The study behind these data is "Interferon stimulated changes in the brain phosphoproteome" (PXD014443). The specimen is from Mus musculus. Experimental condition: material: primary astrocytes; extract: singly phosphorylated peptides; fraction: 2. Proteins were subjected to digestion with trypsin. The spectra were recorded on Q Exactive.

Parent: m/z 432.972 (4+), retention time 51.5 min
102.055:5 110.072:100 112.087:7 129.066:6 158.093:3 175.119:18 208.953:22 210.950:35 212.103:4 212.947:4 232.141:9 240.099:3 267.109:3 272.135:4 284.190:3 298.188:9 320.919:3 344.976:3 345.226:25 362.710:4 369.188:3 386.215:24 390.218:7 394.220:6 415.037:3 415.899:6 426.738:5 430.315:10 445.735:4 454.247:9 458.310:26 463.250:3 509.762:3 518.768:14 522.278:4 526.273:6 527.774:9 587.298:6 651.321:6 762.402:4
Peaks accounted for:
| m/z | ion |
|---|---|
| 175.119 | y1 |
| 386.215 | y3 |
| 232.141 | b1 |
| 345.226 | b2 |
| 458.310 | b3 |
| 298.188 | b4(2+) |
| 362.710 | b5(2+) |
| 426.738 | b6(2+) |
| 158.093 | y1-NH3 |
| 272.135 | y2-NH3 |
| 369.188 | y3-NH3 |
| 526.273 | y5-H3PO4 |
| 390.218 | y7-H3PO4(2+) |
| 454.247 | y8-H3PO4(2+) |
| 518.768 | y9-H3PO4(2+) |
| 587.298 | y10-H3PO4(2+) |
| 430.315 | a3 |
| 212.103 | int. PN |
| 267.109 | int. HE |
| 102.055 | immonium E |
| 110.072 | immonium H |
| 112.087 | immonium R-NH3 |
What it could be:
1. (itraq4)-SLLHEQPRGT(ph)PNR [near certain]
Mods: an iTRAQ 4-plex tag on the N-terminus and phosphorylation on T10; Chemical formula: C67[13C]3H118N24[15N]O24P; Monoisotopic mass: 1727.8590 Da; Matched intensity: 70%; Bond coverage: 8 of 12; Protein: Kelch-like protein 22 (Klhl22, Q99JN2); Residues: 596-608; Taxon: Mus musculus; Residues whose order the peaks leave open: P7-T10, P11-N12